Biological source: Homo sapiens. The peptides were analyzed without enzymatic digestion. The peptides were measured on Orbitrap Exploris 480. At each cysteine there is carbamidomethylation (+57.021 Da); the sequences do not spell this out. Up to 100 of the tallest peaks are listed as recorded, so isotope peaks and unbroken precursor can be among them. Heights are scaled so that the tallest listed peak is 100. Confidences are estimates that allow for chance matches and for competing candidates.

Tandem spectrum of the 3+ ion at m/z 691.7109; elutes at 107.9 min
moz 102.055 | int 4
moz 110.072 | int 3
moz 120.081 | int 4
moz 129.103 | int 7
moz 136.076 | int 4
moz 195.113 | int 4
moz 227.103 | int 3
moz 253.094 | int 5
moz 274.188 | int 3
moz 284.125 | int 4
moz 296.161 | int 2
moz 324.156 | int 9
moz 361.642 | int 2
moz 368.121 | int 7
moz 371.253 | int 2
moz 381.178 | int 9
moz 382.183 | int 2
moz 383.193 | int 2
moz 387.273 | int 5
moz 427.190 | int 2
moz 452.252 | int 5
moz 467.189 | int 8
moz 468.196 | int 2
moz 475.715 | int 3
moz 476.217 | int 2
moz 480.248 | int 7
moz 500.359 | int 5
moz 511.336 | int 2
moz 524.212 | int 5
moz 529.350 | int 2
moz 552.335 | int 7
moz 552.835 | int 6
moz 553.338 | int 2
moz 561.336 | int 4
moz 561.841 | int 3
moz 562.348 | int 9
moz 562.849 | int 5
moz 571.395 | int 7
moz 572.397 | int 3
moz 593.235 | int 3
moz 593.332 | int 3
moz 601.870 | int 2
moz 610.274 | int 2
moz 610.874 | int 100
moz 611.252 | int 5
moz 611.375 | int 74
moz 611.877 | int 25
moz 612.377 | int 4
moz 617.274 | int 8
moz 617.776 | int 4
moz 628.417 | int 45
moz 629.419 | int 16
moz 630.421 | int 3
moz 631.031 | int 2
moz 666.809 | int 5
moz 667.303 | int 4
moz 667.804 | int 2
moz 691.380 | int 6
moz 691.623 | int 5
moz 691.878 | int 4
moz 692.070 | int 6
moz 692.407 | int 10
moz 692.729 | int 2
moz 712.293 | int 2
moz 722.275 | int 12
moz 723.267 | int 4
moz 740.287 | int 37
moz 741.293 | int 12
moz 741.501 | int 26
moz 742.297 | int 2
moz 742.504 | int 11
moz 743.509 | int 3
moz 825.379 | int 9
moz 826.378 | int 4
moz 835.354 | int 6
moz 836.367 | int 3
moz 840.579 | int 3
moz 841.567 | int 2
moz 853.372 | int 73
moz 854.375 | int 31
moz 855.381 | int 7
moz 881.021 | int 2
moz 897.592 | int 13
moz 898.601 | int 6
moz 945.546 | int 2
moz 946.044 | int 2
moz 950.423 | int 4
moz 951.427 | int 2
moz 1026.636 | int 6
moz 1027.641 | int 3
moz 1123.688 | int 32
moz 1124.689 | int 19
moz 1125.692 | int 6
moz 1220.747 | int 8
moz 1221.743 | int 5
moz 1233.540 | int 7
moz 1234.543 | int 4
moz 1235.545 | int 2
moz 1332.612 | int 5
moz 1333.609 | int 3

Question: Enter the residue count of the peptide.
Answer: It contains 20 residues.

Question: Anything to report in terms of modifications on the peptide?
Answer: None.

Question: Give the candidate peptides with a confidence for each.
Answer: DHDVGSELPPEGVLGALLRV
ID confidence: fairly confident

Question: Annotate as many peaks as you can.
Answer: 610.874: y12 2+ | 611.375: y12 2+ isotope | 853.372: b8 | 628.417: y6 | 740.287: b7 | 1123.688: y11 | 854.375: b8 isotope | 741.501: y7 | 611.877: y12 2+ 2nd isotope | 1124.689: y11 isotope | 629.419: y6 isotope | 897.592: y9 | 741.293: b7 isotope | 722.275: b7-H2O | 742.504: y7 isotope | 324.156: PPE internal | 381.178: PPEG internal | 562.348: y11 2+ | 825.379: a8 | 617.274: b12 2+ | 467.189: b4 | 1220.747: y12 | 855.381: b8 2nd isotope | 571.395: y5 | 1233.540: b12 | 480.248: PPEGV internal | 368.121: b3 | 1125.692: y11 2nd isotope | 1026.636: y10 | 898.601: y9 isotope | 835.354: b8-H2O | 1221.743: y12 isotope | 253.094: b2 | 500.359: y4 | 524.212: b5 | 562.849: y11 2+ isotope | 1332.612: b13 | 666.809: b13 2+ | 387.273: y3 | 1234.543: b12 isotope | 612.377: y12 2+ 3rd isotope | 102.055: imm E | 617.776: b12 2+ isotope | 195.113: PP internal | 950.423: b9 | 826.378: a8 isotope | 284.125: PEG internal | 475.715: b9 2+ | 110.072: imm H | 593.332: PPEGVL internal | 630.421: y6 2nd isotope | 1333.609: b13 isotope | 1027.641: y10 isotope | 274.188: y2 | 572.397: y5 isotope | 593.235: b6-H2O | 743.509: y7 2nd isotope | 227.103: PE internal | 742.297: b7 2nd isotope | 712.293: a7 | 371.253: y7 2+ | 383.193: PEGV internal | 427.190: b8 2+ | 476.217: b9 2+ isotope | 601.870: y12-H2O 2+ | 382.183: PPEG internal isotope | 468.196: b4 isotope | 951.427: b9 isotope | 361.642: b7-H2O 2+ | 1235.545: b12 2nd isotope

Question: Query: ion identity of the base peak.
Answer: m/z 610.874 represents y12 2+, namely the last 12 residues (PPEGVLGALLRV), charge 2+.

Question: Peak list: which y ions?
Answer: y2, y3, y4, y5, y6, y7, y9, y10, y11 and y12.